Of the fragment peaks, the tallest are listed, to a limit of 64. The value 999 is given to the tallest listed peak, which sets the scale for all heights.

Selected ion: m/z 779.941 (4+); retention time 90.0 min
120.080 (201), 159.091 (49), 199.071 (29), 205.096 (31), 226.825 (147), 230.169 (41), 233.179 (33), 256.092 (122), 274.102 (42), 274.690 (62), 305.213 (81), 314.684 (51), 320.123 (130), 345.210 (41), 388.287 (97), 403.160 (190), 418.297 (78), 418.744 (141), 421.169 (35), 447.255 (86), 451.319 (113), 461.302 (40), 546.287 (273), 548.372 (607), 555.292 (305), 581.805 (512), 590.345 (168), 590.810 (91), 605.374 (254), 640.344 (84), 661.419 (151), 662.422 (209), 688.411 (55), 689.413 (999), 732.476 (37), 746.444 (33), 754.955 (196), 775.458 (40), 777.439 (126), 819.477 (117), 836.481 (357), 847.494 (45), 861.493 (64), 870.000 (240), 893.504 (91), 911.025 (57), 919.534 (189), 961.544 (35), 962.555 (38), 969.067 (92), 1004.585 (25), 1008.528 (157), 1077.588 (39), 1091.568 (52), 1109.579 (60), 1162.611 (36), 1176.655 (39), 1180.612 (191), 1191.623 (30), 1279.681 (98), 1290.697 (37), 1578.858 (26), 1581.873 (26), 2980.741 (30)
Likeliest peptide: (+304.21)-IDGVFGDTAVVTEWLK(+304.21)DNPK(+304.21) - 0.99
Modified residues: a TMTpro tag on the N-terminus, a TMTpro tag on K16 and a TMTpro tag on K20
Theoretical neutral mass: 3115.7375 Da
Intensity explained: 66%
Bond coverage: 16 of 19
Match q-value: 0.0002
Precursor neutral mass: 3115.735 Da
Assignments:
120.080 201 Imm-F
159.091 49 Imm-W
199.071 29 n/a
205.096 31 int. FG
226.825 147 n/a
230.169 41 n/a
233.179 33 n/a
256.092 122 int. GDT-H2O
274.102 42 int. GDT
274.690 62 y2 2+
305.213 81 whole tag
314.684 51 n/a
320.123 130 int. FGD
345.210 41 n/a
388.287 97 n/a
403.160 190 n/a
418.297 78 b1
418.744 141 n/a
421.169 35 int. FGDT
447.255 86 n/a
451.319 113 y1
461.302 40 n/a
546.287 273 n/a
548.372 607 y2
555.292 305 n/a
581.805 512 n/a
590.345 168 b3
590.810 91 n/a
605.374 254 y5 2+
640.344 84 n/a
661.419 151 a4
662.422 209 n/a
688.411 55 n/a
689.413 999 b4
732.476 37 n/a
746.444 33 y7-NH3 2+
754.955 196 y7 2+
775.458 40 int. LK(+304.21)DN
777.439 126 y4
819.477 117 y8 2+
836.481 357 b5
847.494 45 int. WLK(+304.21)D
861.493 64 y9-NH3 2+
870.000 240 y9 2+
893.504 91 b6
911.025 57 y10-NH3 2+
919.534 189 y10 2+
961.544 35 n/a
962.555 38 n/a
969.067 92 y11 2+
1004.585 25 y12 2+
1008.528 157 b7
1077.588 39 n/a
1091.568 52 b8-H2O
1109.579 60 b8
1162.611 36 b9-H2O
1176.655 39 n/a
1180.612 191 b9
1191.623 30 n/a
1279.681 98 b10
1290.697 37 n/a
1578.858 26 n/a
1581.873 26 n/a
2980.741 30 n/a

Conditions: Peptides were produced with trypsin as the protease. MS instrument: Orbitrap Fusion Lumos.